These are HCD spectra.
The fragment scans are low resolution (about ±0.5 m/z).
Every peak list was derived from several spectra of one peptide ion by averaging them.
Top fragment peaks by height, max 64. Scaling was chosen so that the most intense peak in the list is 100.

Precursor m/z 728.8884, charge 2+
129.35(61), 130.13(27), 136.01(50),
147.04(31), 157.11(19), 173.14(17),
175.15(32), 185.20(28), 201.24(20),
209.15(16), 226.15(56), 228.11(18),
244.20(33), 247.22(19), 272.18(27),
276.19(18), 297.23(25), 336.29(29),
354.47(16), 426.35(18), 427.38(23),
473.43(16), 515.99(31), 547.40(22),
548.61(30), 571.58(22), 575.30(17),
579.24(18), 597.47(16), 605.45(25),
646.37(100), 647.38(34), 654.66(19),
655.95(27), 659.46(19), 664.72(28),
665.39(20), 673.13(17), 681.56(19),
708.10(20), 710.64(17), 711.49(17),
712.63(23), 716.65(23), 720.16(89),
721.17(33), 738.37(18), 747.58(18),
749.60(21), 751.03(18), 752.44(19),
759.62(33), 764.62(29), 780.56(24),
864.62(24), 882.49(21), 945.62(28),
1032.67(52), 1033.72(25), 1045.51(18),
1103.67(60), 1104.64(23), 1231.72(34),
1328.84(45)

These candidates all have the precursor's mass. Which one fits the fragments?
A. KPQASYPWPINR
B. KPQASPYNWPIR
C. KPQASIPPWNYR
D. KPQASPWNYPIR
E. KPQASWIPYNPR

E, peptide KPQASWIPYNPR. How many b and y ions match? 10 for A, 11 for B, 10 for C, 11 for D and 13 for E.

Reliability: 99%
Peak annotations:
* 175.15 = y1
* 272.18 = y2
* 646.37 = y5
* 759.62 = y6
* 945.62 = y7
* 473.43 = y7++
* 1032.67 = y8
* 1103.67 = y9
* 1231.72 = y10
* 1328.84 = y11
* 226.15 = b2
* 354.47 = b3
* 157.11 = y1-H2O
* 209.15 = b2-NH3
* 336.29 = b3-H2O
* 681.56 = b6-NH3
* 720.16 = precursor-H2O++
* 136.01 = immonium Y
* 647.38 = y5 isotope
* 1033.72 = y8 isotope
* 1104.64 = y9 isotope